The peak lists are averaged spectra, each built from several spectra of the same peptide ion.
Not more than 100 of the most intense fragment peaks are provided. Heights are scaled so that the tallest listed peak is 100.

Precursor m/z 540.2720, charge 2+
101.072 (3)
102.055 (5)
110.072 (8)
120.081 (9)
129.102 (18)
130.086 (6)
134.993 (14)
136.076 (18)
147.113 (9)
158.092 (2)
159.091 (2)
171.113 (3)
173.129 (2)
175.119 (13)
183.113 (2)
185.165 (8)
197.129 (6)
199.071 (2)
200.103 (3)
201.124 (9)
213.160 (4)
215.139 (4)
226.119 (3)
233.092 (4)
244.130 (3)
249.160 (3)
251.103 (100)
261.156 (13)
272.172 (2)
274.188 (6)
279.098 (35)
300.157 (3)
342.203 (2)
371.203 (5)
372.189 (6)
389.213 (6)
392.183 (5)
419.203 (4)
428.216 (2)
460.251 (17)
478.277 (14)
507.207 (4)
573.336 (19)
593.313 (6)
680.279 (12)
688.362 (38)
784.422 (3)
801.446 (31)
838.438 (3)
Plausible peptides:
- DYLDLAQNK | 99%
Modifications: none
Elemental formula: C47H74N12O17
Calculated mass: 1078.5295 Da
Matched intensity: 70%
Order not fixed by the main ion series: D1-Y2
Peak annotations: 101.072 is imm Q; 129.102 is y1-H2O; 130.086 is y1-NH3; 136.076 is imm Y; 147.113 is y1; 200.103 is internal AQ; 244.130 is y2-NH3; 251.103 is a2; 261.156 is y2; 279.098 is b2; 300.157 is internal DLA; 342.203 is internal LDL; 371.203 is y3-H2O; 372.189 is y3-NH3; 389.213 is y3; 392.183 is b3; 428.216 is internal DLAQ; 460.251 is y4; 507.207 is b4; 573.336 is y5; 688.362 is y6; 784.422 is y7-NH3; 801.446 is y7

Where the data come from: Origin (species): Escherichia coli. Fragmentation was carried out by HCD.